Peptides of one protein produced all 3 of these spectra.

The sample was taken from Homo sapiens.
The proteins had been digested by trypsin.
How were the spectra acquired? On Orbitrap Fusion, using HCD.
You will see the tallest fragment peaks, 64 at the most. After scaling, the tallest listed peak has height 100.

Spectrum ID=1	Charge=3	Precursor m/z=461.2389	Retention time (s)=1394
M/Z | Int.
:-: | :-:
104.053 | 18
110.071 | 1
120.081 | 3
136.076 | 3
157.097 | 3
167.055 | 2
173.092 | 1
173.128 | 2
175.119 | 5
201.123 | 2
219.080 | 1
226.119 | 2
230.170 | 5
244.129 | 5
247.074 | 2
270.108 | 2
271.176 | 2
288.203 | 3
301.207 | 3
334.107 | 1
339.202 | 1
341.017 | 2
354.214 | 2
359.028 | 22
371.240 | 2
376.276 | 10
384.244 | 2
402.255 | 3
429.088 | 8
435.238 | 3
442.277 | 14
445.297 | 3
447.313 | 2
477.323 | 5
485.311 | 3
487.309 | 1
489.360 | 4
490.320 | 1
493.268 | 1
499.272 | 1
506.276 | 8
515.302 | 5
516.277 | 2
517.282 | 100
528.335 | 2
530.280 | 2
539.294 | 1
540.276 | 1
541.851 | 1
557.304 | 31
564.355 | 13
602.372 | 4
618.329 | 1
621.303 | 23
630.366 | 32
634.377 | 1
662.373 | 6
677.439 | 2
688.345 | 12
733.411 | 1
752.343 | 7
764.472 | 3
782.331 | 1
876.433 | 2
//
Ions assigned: {"y1": 175.119, "y2": 288.203, "y3": 435.238, "y4": 506.276, "y5": 621.303, "y6": 752.343, "b1": 301.207, "b2": 402.255, "b3": 517.282, "b4": 630.366, "b6": 876.433, "y2-NH3": 271.176, "y3-CH4SO": 371.240, "y4-CH4SO": 442.277, "y5-CH4SO": 557.304, "y6-CH4SO": 688.345, "b2-H2O": 384.244, "b3-H2O": 499.272, "a4": 602.372, "internal AM[Oxidation]": 219.080, "internal MD": 247.074, "internal DAM[Oxidation]": 334.107, "Imm-M": 104.053, "cleaved tag": 230.170}
Likeliest peptide: [TMT6plex]-ATDIMDAM[Oxidation]LR
Confidence: 99%

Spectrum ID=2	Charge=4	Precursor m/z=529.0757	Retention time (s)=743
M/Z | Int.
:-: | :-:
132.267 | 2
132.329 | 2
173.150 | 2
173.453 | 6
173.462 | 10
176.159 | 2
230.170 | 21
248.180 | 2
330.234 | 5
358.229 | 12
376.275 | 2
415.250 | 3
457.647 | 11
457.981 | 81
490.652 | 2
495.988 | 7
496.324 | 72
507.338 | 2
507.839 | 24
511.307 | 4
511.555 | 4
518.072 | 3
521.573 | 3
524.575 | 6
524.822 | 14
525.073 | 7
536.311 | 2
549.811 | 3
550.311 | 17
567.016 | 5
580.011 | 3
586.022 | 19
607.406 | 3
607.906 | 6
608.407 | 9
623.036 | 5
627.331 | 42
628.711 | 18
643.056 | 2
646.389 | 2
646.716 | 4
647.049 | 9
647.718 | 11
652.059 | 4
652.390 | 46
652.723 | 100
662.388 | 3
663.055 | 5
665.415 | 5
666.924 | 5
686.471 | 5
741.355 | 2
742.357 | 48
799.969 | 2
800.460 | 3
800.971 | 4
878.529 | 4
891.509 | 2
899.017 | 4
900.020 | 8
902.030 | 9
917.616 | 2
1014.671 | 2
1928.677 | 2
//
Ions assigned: {"y1": 376.275, "y4": 917.616, "y5": 1014.671, "y5++": 507.839, "y6++": 686.471, "y6+++": 457.981, "y7+++": 496.324, "y9+++": 567.016, "y10++": 878.529, "y10+++": 586.022, "b1": 358.229, "b2": 415.250, "b4": 627.331, "b5": 742.357, "b6++": 550.311, "b10+++": 580.011, "a1": 330.234, "p-H2O++++": 524.575, "p-NH3++++": 524.822, "cleaved tag": 230.170, "p-NH3++++ 13C": 525.073}
Likeliest peptide: [TMT6plex]-QGPDDK[TMT6plex]PPSK[TMT6plex]K[TMT6plex]
Confidence: 99%

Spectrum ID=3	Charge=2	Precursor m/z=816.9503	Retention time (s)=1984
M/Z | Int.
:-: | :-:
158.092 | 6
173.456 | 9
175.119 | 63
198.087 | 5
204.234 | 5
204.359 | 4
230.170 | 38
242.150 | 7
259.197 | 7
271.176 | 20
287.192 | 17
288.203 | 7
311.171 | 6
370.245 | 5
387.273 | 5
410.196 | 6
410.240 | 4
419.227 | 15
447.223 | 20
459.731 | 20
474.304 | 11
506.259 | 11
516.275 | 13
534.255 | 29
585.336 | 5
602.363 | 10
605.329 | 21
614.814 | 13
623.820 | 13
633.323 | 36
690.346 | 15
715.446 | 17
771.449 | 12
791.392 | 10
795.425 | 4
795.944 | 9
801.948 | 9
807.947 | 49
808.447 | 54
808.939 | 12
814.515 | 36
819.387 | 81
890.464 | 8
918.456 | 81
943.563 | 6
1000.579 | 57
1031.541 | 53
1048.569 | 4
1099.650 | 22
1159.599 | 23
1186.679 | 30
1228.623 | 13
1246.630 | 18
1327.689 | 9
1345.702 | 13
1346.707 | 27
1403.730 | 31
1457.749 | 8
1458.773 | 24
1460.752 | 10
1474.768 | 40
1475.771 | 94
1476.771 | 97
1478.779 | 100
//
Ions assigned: {"y1": 175.119, "y2": 288.203, "y3": 387.273, "y4": 474.304, "y5": 602.363, "y6": 715.446, "y7": 814.515, "y8": 943.563, "y9": 1000.579, "y10": 1099.650, "y11": 1186.679, "y12": 1346.707, "b1": 287.192, "b2": 447.223, "b3": 534.255, "b4": 633.323, "b5": 690.346, "b6": 819.387, "b7": 918.456, "b8": 1031.541, "b9": 1159.599, "b10": 1246.630, "b11": 1345.702, "b12": 1458.773, "y1-NH3": 158.092, "y2-NH3": 271.176, "y3-NH3": 370.245, "y5-NH3": 585.336, "b10-H2O": 1228.623, "b11-H2O": 1327.689, "a1": 259.197, "a2": 419.227, "a3": 506.259, "a4": 605.329, "a6": 791.392, "a7": 890.464, "p-H2O++": 807.947, "internal LQ": 242.150, "cleaved tag": 230.170, "p-H2O++ 13C": 808.447}
Likeliest peptide: [TMT6plex]-GC[Carbamidomethyl]SVGEVLQSVLR
Confidence: 99%

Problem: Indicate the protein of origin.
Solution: A-kinase anchor protein 3 (AKAP3, O75969).

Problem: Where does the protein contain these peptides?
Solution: QGPDDKPPSKK (228-238), ATDIMDAMLR (370-379), GCSVGEVLQSVLR (814-826).

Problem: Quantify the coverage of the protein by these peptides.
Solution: 4% of the protein: 34 of 853 residues.